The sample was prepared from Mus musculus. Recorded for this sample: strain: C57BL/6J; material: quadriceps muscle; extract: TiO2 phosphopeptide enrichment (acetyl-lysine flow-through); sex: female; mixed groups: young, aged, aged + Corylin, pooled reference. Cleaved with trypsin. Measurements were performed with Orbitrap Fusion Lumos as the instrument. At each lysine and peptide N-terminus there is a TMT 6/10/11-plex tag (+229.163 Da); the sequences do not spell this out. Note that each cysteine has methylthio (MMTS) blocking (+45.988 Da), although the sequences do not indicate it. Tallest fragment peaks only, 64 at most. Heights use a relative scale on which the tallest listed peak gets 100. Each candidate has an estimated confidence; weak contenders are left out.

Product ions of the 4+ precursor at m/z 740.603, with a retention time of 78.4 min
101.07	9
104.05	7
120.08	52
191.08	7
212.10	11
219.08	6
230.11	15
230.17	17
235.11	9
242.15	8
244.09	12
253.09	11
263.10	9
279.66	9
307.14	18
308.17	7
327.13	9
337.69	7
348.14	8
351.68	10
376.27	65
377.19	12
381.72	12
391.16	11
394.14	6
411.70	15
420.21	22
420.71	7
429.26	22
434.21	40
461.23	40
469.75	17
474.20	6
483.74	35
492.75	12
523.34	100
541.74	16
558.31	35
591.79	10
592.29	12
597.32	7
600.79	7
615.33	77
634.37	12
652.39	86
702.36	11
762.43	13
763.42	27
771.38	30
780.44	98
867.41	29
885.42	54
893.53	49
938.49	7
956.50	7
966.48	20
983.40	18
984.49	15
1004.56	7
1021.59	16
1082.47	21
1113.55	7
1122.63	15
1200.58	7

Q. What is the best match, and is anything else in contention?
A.
  AGAEGSS[Phospho]NVFSMFDQTQIQEFK: 95%

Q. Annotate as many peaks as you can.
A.
101.07  Imm-Q
104.05  Imm-M
120.08  Imm-F
191.08  internal SM-CO
212.10  internal QT-H2O
219.08  internal SM
230.11  internal QT
230.17  intact tag
235.11  internal FS
242.15  internal QI
244.09  internal DQ
263.10  internal FD
376.27  y1
381.72  y4-H2O²⁺
391.16  internal FDQ
394.14  internal MFD
429.26  b3
523.34  y2
558.31  b4
597.32  b5-H2O
615.33  b5
634.37  y3-H2O
652.39  y3
702.36  b6
762.43  y4-H2O
763.42  y4-NH3
771.38  b7-H3PO4
780.44  y4
885.42  b8-H3PO4
893.53  y5
983.40  b8
984.49  b9-H3PO4
1004.56  y6-NH3
1021.59  y6
1082.47  b9
1122.63  y7